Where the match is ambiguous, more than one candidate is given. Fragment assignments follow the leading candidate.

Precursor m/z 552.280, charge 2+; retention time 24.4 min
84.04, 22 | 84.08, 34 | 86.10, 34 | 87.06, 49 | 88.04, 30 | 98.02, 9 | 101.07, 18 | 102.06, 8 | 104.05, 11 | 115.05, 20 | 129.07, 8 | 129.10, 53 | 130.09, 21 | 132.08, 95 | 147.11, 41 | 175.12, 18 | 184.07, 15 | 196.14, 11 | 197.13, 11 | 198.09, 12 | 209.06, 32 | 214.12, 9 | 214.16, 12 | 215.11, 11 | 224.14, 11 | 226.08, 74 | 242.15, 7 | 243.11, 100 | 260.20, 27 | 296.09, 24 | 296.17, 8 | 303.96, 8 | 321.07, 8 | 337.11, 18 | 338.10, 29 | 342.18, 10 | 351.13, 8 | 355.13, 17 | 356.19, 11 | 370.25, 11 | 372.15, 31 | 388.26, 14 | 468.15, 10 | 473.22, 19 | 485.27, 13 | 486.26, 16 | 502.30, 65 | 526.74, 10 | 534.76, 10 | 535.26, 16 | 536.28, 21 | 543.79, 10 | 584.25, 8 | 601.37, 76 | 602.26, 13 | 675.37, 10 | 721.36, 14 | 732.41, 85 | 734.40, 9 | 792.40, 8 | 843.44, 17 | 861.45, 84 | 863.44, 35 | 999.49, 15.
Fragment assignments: y1+ (147.11), y2+ (260.20), y3+ (388.26), y4+ (502.30), y5+ (601.37), y6+ (732.41), y7+ (861.45), b2+ (243.11), b3+ (372.15), b5+ (602.26), y1-H2O+ (129.10), y1-NH3+ (130.09), y3-H2O+ (370.25), y4-NH3+ (485.27), y7-H2O+ (843.44), b2-NH3+ (226.08), b3-NH3+ (355.13), b5-H2O+ (584.25), a1+ (87.06), a2+ (215.11), int VN (214.12), int QI-CO (214.16), int QI (242.15), int VNQ (342.18), int NQI (356.19), int MVNQ (473.22), Imm-E-H2O (84.04), Imm-K-NH3 (84.08), Imm-L/I (86.10), Imm-Q (101.07), Imm-E (102.06), Imm-M (104.05)
Proposed peptides:
  NQEMVNQIK - confident
Mods: none
Molecular formula: C45H78N14O16S
Calculated monoisotopic mass: 1102.5441 Da
Matched intensity: 64%
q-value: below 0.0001
Species: Mus musculus
Stretches of unproven order: N1-Q2

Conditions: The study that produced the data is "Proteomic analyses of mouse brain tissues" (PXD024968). organism=Mus musculus. The digesting enzyme was trypsin. Measured on Q Exactive HF (HCD).